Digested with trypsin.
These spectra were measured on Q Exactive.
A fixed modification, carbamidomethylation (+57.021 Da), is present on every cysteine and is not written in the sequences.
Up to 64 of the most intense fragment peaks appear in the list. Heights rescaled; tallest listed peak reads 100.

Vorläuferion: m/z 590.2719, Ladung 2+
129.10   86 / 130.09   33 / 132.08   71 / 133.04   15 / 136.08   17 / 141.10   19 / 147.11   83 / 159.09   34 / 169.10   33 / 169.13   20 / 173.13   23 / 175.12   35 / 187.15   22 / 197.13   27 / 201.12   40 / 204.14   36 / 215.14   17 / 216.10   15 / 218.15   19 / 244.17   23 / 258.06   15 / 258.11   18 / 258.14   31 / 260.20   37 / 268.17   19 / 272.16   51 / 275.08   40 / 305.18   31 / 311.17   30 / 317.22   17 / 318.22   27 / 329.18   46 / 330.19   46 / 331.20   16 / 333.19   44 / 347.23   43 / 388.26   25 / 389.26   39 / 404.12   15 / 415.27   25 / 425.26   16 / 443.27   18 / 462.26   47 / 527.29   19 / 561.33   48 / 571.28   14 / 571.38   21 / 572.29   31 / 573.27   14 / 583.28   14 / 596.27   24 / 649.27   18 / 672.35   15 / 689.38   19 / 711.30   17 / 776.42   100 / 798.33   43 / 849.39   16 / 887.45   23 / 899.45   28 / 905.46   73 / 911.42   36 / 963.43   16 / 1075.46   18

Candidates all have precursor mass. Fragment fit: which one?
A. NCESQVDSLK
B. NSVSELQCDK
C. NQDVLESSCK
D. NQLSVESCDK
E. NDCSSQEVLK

NCESQVDSLK, choice A. Compare the matched b and y ions: 10 for A, 1 for B, 1 for C, 1 for D and 2 for E.

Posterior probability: 0.99
Peak identities: 129.10 y1-H2O, 130.09 y1-NH3, 133.04 imm(C(cam)), 147.11 y1, 258.06 b2-NH3, 260.20 y2, 272.16 y5-H2O²⁺, 275.08 b2, 347.23 y3, 404.12 b3, 462.26 y4, 561.33 y5, 672.35 y6-NH3, 689.38 y6, 776.42 y7, 887.45 y8-H2O, 905.46 y8